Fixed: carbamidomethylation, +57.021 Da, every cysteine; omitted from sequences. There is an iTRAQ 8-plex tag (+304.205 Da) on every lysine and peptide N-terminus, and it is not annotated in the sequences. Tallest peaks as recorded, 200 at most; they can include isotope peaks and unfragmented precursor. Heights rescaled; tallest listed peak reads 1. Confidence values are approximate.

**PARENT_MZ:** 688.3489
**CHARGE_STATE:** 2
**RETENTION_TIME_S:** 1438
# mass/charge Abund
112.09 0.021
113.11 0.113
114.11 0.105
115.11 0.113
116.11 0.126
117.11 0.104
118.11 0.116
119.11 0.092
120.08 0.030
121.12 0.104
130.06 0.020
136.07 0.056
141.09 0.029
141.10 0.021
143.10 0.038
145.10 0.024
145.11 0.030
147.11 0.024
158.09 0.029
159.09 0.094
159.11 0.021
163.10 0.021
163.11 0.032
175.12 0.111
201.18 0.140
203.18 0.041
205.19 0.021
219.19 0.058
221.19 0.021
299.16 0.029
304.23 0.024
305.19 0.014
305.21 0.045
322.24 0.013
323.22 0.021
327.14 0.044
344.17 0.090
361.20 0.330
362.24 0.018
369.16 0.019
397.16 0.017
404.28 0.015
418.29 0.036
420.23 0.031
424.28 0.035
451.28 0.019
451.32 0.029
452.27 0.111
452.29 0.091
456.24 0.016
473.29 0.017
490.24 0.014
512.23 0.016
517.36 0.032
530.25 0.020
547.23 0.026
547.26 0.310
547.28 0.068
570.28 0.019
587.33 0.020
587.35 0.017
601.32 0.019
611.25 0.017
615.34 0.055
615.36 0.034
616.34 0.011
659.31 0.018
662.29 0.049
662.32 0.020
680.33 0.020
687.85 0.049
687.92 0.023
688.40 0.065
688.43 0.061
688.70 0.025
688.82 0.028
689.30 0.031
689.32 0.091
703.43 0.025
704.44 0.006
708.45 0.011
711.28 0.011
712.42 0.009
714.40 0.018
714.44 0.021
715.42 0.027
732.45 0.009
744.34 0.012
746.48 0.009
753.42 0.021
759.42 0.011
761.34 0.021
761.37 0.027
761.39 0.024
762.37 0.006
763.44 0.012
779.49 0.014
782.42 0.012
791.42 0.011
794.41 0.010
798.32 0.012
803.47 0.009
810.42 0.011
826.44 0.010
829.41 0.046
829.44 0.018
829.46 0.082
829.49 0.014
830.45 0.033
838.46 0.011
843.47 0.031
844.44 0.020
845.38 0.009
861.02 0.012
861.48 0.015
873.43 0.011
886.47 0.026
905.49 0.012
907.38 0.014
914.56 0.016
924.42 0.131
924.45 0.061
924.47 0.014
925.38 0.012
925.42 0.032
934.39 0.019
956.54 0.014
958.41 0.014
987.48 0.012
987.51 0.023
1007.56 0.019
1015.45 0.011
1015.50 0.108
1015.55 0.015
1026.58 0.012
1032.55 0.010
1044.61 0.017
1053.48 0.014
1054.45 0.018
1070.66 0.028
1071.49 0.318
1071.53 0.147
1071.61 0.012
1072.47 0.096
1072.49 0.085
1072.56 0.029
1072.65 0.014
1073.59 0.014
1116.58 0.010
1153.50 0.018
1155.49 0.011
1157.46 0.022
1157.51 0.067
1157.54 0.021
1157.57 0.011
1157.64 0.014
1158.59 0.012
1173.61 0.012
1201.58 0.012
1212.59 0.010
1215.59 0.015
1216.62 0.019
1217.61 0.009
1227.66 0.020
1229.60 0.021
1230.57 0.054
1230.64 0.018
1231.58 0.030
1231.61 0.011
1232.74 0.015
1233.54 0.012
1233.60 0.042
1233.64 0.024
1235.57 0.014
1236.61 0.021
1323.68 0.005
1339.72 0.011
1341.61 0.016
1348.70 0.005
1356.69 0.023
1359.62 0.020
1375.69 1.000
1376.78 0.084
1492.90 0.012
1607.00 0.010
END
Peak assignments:
mz,ion
175.12,y1 +R
361.20,y2 +W
490.24,y3 +E
547.26,y4 +G
662.29,y5 +D
761.37,y6 +V
924.42,y7 +Y
452.27,b1 +F
615.34,b2 +Y
714.40,b3 +V
829.44,b4 +D
886.47,b5 +G
1015.50,b6 +E
1201.58,b7 +W
158.09,y1-NH3
344.17,y2-NH3
744.34,y6-NH3
907.38,y7-NH3
424.28,a1
587.35,a2
987.51,a6
1375.69,p
112.09,R-NH3 immonium
136.07,Y immonium
159.09,W immonium
305.21,cleaved tag
113.11,reporter ion
114.11,reporter ion
115.11,reporter ion
116.11,reporter ion
117.11,reporter ion
118.11,reporter ion
119.11,reporter ion
121.12,reporter ion
616.34,b2 isotope
762.37,y6 isotope
Suggested sequence: FYVDGEWR
Reliability: secure, 99%
Elemental formula: C58[13C]7H90N15[15N]O17; Monoisotopic mass: 1374.6875 Da; Precursor error: -3.1 ppm; Matched intensity: 47%; Residues the ladder does not order: none

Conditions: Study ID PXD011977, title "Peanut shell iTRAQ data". Derived from Arachis hypogaea. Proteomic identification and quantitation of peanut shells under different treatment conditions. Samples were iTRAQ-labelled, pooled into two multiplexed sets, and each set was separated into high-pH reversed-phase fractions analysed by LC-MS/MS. Proteins were cut into peptides with trypsin. MS/MS acquired on TripleTOF 5600.